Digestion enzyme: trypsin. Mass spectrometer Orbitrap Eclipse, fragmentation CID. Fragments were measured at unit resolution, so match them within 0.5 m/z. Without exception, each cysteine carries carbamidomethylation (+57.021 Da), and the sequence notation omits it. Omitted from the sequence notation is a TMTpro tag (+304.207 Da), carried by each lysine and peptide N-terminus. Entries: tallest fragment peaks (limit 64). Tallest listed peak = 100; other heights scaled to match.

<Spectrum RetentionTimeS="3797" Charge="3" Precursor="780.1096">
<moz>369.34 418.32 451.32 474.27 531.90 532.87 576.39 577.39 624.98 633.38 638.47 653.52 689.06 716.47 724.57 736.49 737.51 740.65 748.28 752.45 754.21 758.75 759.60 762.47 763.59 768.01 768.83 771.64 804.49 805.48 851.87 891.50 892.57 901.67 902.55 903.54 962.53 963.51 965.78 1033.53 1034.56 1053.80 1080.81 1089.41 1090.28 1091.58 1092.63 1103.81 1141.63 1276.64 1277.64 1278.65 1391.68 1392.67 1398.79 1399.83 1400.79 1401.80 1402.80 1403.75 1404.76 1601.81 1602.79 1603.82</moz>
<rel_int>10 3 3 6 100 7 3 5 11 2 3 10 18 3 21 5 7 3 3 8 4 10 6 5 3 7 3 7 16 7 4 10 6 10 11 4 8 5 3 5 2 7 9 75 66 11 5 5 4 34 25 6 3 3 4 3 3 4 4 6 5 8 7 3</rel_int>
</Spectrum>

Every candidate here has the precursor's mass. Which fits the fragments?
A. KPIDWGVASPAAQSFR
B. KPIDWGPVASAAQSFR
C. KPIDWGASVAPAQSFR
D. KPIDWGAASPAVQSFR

D

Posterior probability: 99%
Peak identities:
  531.90 b4^2
  1276.64 y12
  1277.64 y12 13C
  724.57 b8^2
  689.06 b7^2
  804.49 y7
  624.98 b5^2
  369.34 b1^2
  653.52 b6^2
  901.67 b12^2
  891.50 y8
  962.53 y9
  1601.81 y15
  1602.79 y15 13C
  805.48 y7 13C
  737.51 b1
  768.01 b9^2
  963.51 y9 13C
  1033.53 y10
  1391.68 y13
  1392.67 y13 13C
  965.78 b13^2
  1034.56 y10 13C